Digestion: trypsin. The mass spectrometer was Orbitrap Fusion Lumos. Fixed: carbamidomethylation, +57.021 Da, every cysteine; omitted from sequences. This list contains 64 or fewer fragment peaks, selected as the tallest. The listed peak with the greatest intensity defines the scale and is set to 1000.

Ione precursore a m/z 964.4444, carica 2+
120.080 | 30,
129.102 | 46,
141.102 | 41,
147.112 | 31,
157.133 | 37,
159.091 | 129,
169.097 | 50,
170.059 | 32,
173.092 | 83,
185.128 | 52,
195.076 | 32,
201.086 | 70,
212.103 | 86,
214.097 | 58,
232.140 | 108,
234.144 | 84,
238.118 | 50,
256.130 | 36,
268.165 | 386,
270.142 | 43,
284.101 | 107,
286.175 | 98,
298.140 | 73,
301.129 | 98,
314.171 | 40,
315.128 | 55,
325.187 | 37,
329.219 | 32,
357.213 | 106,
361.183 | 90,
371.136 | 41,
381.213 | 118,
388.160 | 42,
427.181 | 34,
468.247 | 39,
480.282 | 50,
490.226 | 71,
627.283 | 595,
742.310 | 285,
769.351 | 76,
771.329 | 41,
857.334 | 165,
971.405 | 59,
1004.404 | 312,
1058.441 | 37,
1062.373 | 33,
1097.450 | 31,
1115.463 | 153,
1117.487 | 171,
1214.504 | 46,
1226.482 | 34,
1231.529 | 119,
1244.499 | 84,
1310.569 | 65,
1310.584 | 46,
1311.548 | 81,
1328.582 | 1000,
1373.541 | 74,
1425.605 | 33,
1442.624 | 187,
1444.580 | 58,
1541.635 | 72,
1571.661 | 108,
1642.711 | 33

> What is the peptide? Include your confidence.
ATLAENPNLFDDHEEGR - almost certain

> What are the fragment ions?
232.140: y2 | 361.183: y3 | 490.226: y4 | 627.283: y5 | 742.310: y6 | 857.334: y7 | 1004.404: y8 | 1117.487: y9 | 1231.529: y10 | 1328.582: y11 | 1442.624: y12 | 1571.661: y13 | 1642.711: y14 | 173.092: b2 | 286.175: b3 | 357.213: b4 | 1214.504: y10-NH3 | 1310.569: y11-H2O | 1311.548: y11-NH3 | 1425.605: y12-NH3 | 268.165: b3-H2O | 468.247: b5-H2O | 329.219: a4 | 157.133: int. LA-CO | 185.128: int. LA | 201.086: int. AE | 212.103: int. NP | 314.171: int. LAE | 315.128: int. AEN | 325.187: int. PNL | 120.080: Imm-F